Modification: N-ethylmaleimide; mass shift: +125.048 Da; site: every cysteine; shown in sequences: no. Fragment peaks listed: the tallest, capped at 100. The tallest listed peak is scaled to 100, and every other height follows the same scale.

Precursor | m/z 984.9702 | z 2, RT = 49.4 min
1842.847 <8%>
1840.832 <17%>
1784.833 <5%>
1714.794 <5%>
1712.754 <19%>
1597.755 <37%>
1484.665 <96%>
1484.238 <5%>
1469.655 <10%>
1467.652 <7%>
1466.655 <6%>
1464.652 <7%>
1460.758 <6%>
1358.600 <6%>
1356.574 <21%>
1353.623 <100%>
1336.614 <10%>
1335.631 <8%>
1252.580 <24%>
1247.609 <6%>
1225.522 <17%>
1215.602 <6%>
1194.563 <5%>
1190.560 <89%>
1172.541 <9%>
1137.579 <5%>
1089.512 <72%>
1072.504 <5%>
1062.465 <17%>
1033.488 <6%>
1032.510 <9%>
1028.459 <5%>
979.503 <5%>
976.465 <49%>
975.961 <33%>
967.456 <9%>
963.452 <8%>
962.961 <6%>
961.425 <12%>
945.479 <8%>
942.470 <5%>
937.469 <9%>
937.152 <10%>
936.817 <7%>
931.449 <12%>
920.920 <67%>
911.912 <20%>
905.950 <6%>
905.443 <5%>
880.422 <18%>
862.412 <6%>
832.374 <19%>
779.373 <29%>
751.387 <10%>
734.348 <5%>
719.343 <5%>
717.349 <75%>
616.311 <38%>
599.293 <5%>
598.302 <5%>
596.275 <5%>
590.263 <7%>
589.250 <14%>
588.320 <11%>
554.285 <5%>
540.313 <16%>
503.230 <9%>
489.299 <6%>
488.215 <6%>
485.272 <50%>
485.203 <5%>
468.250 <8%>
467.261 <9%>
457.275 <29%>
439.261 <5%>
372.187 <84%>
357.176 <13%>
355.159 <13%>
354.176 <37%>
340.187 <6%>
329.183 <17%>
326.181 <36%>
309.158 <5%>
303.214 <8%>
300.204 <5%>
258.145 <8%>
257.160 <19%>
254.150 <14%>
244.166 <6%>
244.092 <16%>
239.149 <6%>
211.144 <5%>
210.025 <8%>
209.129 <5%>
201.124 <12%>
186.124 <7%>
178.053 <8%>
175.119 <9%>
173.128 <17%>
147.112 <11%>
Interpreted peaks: y1 = 147.112, internal-TV-CO = 173.128, b2 = 186.124, internal-TV = 201.124, b3-H2O = 239.149, internal-GAD = 244.092, b3 = 257.160, internal-GTV = 258.145, y2 = 303.214, b4-H2O = 354.176, b4-NH3 = 355.159, internal-GADI = 357.176, b4 = 372.187, a5 = 457.275, b5-H2O = 467.261, b5 = 485.272, a6 = 588.320, b6-H2O = 598.302, b6 = 616.311, y4 = 717.349, b7 = 779.373, y5 = 832.374, b8-H2O = 862.412, b8 = 880.422, b15 2+ = 911.912, y15 2+ = 920.920, y6 = 931.449, parent-H2O 2+ = 975.961, parent-H2O 2+ iso1 = 976.465, y8 = 1089.512, y9-H2O = 1172.541, y9 = 1190.560, b12 = 1252.580, y10 = 1353.623, y11-H2O = 1466.655, y11-H2O iso1 = 1467.652, y11 = 1484.665, y12 = 1597.755, y15 = 1840.832
Peptide candidates:
1. KGADIMYTGTVDCWRK | 0.99
Monoisotopic mass: 1967.9234 Da | Precursor mass error: +1.3 ppm | Share of listed intensity explained: 69% | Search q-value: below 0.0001 | Species: Rattus norvegicus | Measured neutral mass: 1967.926 Da

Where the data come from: Sampled organism(s): Rattus norvegicus. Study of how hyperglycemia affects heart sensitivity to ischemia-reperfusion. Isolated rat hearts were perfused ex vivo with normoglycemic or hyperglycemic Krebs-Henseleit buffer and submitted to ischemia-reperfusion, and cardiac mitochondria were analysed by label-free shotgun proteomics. Sample conditions: material: cardiac mitochondria; treatment: ex vivo ischemia-reperfusion; medium: hyperglycemic Krebs-Henseleit buffer. Protein digestion was performed with trypsin. The instrument was Q Exactive HF.